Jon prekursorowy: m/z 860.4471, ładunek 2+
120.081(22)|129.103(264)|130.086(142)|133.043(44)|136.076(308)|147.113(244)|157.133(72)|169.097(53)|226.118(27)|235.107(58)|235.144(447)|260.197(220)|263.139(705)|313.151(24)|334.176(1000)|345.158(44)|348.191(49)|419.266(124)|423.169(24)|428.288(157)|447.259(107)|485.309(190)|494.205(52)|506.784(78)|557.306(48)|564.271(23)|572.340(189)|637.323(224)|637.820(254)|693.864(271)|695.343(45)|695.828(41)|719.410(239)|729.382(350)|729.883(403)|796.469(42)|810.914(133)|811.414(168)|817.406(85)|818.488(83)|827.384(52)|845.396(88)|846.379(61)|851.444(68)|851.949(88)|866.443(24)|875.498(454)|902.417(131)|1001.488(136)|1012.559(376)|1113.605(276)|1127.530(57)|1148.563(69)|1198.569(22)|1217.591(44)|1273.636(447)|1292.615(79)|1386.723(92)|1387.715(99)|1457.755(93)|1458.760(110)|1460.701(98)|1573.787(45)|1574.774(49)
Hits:
* VYAIC(+57.02)THGVFSGPALK (prob. 99%)
Mods: carbamidomethylation on C5
Mass error: -1.0 ppm
Share of listed intensity explained: 94%
Backbone bonds with an ion: 14 of 15
From protein: ribose-phosphate diphosphokinase (NEMVEDRAFT_v1g180130, A7RNC7)
Protein's organism: Nematostella vectensis
Precursor neutral mass: 1718.880 Da
Annotation: b3 = 334.176 | b2 = 263.139 | y9 = 875.498 | a2 = 235.144 | y12 = 1273.636 | y14²⁺ isotope = 729.883 | y10 = 1012.559 | y14²⁺ = 729.382 | imm. Y = 136.076 | y11 = 1113.605 | y13²⁺ = 693.864 | y1-H2O = 129.103 | y12²⁺ isotope = 637.820 | y1 = 147.113 | y7 = 719.410 | y12²⁺ = 637.323 | y2 = 260.197 | y5 = 485.309 | y6 = 572.340 | y15²⁺ isotope = 811.414 | y4 = 428.288 | y1-NH3 = 130.086 | b9 = 1001.488 | y15²⁺ = 810.914 | b8 = 902.417 | a4 = 419.266 | y14 isotope = 1458.760 | b4 = 447.259 | y13 isotope = 1387.715 | b14 = 1460.701 | y14 = 1457.755 | y13 = 1386.723 | b7 = 845.396 | precursor-H2O²⁺ isotope = 851.949 | a7 = 817.406 | b12 = 1292.615 | y10²⁺ = 506.784 | b10 = 1148.563 | precursor-H2O²⁺ = 851.444 | internal YA = 235.107 | internal PA = 169.097 | b7-H2O = 827.384 | internal YAI = 348.191 | y11²⁺ = 557.306 | b15 = 1573.787 | imm. C(cam) = 133.043 | internal AIC(+57.02) = 345.158 | internal GPA = 226.118 | internal SGPA = 313.151 | imm. F = 120.081

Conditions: The biological source of the sample is Nematostella vectensis. The digesting enzyme was trypsin. Run on Q Exactive, fragmented with HCD.